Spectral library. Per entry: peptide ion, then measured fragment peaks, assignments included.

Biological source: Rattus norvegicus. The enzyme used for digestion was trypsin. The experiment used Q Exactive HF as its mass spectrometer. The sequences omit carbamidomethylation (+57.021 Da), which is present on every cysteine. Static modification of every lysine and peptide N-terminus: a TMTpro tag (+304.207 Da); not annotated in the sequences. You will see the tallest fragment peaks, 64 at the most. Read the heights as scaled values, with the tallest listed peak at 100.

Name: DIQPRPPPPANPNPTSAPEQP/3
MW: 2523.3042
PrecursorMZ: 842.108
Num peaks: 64
116.071 11 y1
199.108 9 internal PT
212.103 7 internal NP
226.119 11 y2-H2O
227.103 30 y2-NH3
230.170 3
244.129 11 y2
250.118 3
258.108 2 internal EQ
268.130 5
323.225 3
327.166 2
339.166 4
355.162 38 y3-H2O
420.241 7 b1
426.198 3 internal APEQ
451.320 2
453.198 5 y4-NH3
470.224 14 y4
533.325 3 b2
541.261 2 y5
661.384 8 b3
914.537 9 b5
1068.595 2
1205.694 3 b8
1279.686 2
1345.790 5 a10
1373.786 19 b10
1390.812 3
1459.833 8 a11
1487.829 94 b11
1504.746 3
1521.766 29
1525.778 24
1537.786 5
1541.797 3
1552.773 3
1584.881 8 b12
1601.906 3
1653.901 6
1665.868 4
1670.929 14 a13
1681.897 2 b13-NH3
1682.897 70
1698.923 100 b13
1795.973 3 b14
1851.998 5
1869.030 4 a15
1879.007 8 b15-H2O
1893.954 2
1897.024 16 b15
1922.023 4
1931.007 5
1939.033 6
1948.027 9
1955.057 7
1966.044 26 b16-H2O
1984.056 19 b16
2009.080 6
2019.058 3
2026.095 6
2037.080 18 b17-H2O
2055.093 13 b17
2280.184 3
Estimated confidence: confident

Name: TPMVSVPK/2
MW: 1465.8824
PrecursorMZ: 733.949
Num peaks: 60
110.071 3
175.119 1
179.170 1
201.106 2 internal PM-CO
229.101 5 internal PM
230.170 8
232.177 3
233.180 6
248.194 1
305.214 13 cleaved tag
323.225 3
328.169 5 internal PMV
362.236 8
362.272 3
378.267 9 a1
387.233 5
388.288 4
390.246 3
392.249 3
397.191 7
404.282 2
406.262 49 b1
415.201 4 internal PMVS
451.320 10 y1
496.259 3
514.270 2 internal PMVSV
547.370 3
548.373 100 y2
605.358 1
606.361 4 a3
634.355 12 b3
647.441 8 y3
676.425 2
678.381 2
690.447 1
705.429 4
711.936 2
718.443 3
724.942 2 prec-H2O(2+)
748.489 4
759.387 1
792.461 1 a5
802.445 8 b5-H2O
820.456 22 b5
833.541 5 y5
873.518 2
891.528 5 a6
901.512 17 b6-H2O
905.511 1
919.524 19 b6
964.583 1 y6
1043.628 1 y7-H2O
1061.636 25 y7
1162.679 2
1234.723 1
1237.729 2
1287.741 2
1291.758 2
1305.755 22
1309.767 23
Estimated confidence: confident

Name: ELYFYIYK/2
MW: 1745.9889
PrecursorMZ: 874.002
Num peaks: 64
110.071 31
120.081 28 imm. F
136.076 19 imm. Y
138.055 11
169.134 36
175.119 12
197.128 17
217.082 14
230.170 30
232.177 10
233.180 21
266.150 10
284.161 11
305.214 34 cleaved tag
323.225 42
388.288 15
395.192 11
404.283 22
406.262 11 a1
413.203 14
434.257 58 b1
451.320 75 y1
503.351 18
519.346 8 a2
547.341 47 b2
564.404 20
572.373 11
590.383 35
614.383 61 y2
665.452 20
682.410 15 a3
703.469 11
710.405 62 b3
727.468 32 y3
760.489 100
784.399 15
829.478 15 a4
831.562 11
841.388 8
857.473 73 b4
859.557 53
890.530 32 y4
893.461 11
921.456 19
947.450 9
1020.537 82 b5
1034.541 8
1037.601 25 y5
1051.565 8
1133.621 45 b6
1162.599 13
1200.665 15 y6
1296.686 13 b7
1313.746 9 y7
1585.858 55
1589.871 58
1594.903 27
1746.996 84 prec
1984.074 25
2297.167 8
2316.176 11
2477.253 30
2482.268 16
2637.387 26
Estimated confidence: confident